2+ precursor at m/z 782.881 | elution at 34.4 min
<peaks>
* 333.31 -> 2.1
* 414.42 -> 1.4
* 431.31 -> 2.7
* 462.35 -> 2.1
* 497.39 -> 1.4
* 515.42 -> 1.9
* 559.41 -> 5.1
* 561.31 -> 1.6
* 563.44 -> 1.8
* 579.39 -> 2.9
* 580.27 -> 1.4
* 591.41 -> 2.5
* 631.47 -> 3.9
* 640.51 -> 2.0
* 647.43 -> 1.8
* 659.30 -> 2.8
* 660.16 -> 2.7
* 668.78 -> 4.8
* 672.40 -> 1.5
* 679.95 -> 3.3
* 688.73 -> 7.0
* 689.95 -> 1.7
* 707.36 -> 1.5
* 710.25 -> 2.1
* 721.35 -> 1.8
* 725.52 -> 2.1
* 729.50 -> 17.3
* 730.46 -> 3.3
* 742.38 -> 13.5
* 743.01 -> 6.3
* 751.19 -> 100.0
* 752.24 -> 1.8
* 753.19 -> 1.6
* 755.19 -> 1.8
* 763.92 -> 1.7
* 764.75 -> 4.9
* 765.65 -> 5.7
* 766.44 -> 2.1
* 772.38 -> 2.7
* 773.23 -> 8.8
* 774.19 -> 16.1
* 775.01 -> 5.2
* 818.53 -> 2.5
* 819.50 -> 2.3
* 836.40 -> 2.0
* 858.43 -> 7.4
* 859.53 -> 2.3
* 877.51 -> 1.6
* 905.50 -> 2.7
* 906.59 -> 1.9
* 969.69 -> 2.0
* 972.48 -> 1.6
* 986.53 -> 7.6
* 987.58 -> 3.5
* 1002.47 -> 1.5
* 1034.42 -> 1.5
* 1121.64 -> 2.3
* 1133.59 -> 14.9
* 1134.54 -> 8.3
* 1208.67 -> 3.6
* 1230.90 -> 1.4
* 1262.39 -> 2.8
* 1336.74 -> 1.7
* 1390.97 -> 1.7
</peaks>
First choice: [Acetyl]-M[Oxidation]NKFQEGLQQQR
ID confidence: 99%
Runners-up: nothing close
Mods: acetylation on the N-terminus and oxidation on M1
Calculated mass: 1563.7464 Da
Source protein: Guanine nucleotide-binding protein subunit gamma (CGI_10015431, K1QCN7)
Residues: 1-12
Taxon: Magallana gigas
Order taken from the database: M1-N2, G7-L8, Q10-R12
Assignments:
<peaks>
* 333.31 -> 2.1 ?
* 414.42 -> 1.4 ?
* 431.31 -> 2.7 y3
* 462.35 -> 2.1 ?
* 497.39 -> 1.4 ?
* 515.42 -> 1.9 ?
* 559.41 -> 5.1 y4
* 561.31 -> 1.6 ?
* 563.44 -> 1.8 ?
* 579.39 -> 2.9 b4
* 580.27 -> 1.4 b4 M+1
* 591.41 -> 2.5 ?
* 631.47 -> 3.9 y10^2+
* 640.51 -> 2.0 ?
* 647.43 -> 1.8 ?
* 659.30 -> 2.8 ?
* 660.16 -> 2.7 ?
* 668.78 -> 4.8 ?
* 672.40 -> 1.5 ?
* 679.95 -> 3.3 ?
* 688.73 -> 7.0 ?
* 689.95 -> 1.7 ?
* 707.36 -> 1.5 ?
* 710.25 -> 2.1 ?
* 721.35 -> 1.8 ?
* 725.52 -> 2.1 ?
* 729.50 -> 17.3 y6
* 730.46 -> 3.3 y6 M+1
* 742.38 -> 13.5 ?
* 743.01 -> 6.3 ?
* 751.19 -> 100.0 ?
* 752.24 -> 1.8 ?
* 753.19 -> 1.6 ?
* 755.19 -> 1.8 ?
* 763.92 -> 1.7 ?
* 764.75 -> 4.9 ?
* 765.65 -> 5.7 ?
* 766.44 -> 2.1 ?
* 772.38 -> 2.7 ?
* 773.23 -> 8.8 ?
* 774.19 -> 16.1 prec-H2O^2+
* 775.01 -> 5.2 ?
* 818.53 -> 2.5 b6-H2O
* 819.50 -> 2.3 ?
* 836.40 -> 2.0 b6
* 858.43 -> 7.4 y7
* 859.53 -> 2.3 y7 M+1
* 877.51 -> 1.6 ?
* 905.50 -> 2.7 ?
* 906.59 -> 1.9 ?
* 969.69 -> 2.0 ?
* 972.48 -> 1.6 ?
* 986.53 -> 7.6 y8
* 987.58 -> 3.5 y8 M+1
* 1002.47 -> 1.5 ?
* 1034.42 -> 1.5 ?
* 1121.64 -> 2.3 ?
* 1133.59 -> 14.9 y9
* 1134.54 -> 8.3 ?
* 1208.67 -> 3.6 ?
* 1230.90 -> 1.4 ?
* 1262.39 -> 2.8 ?
* 1336.74 -> 1.7 ?
* 1390.97 -> 1.7 ?
</peaks>

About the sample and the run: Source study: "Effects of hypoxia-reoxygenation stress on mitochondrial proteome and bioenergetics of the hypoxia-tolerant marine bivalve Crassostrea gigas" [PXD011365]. Sample from Magallana gigas. Sample conditions: material: gill mitochondria. Protein digestion was performed with trypsin. Tandem mass spectra were obtained by CID. MS2 resolution: low (0.5 m/z tolerance).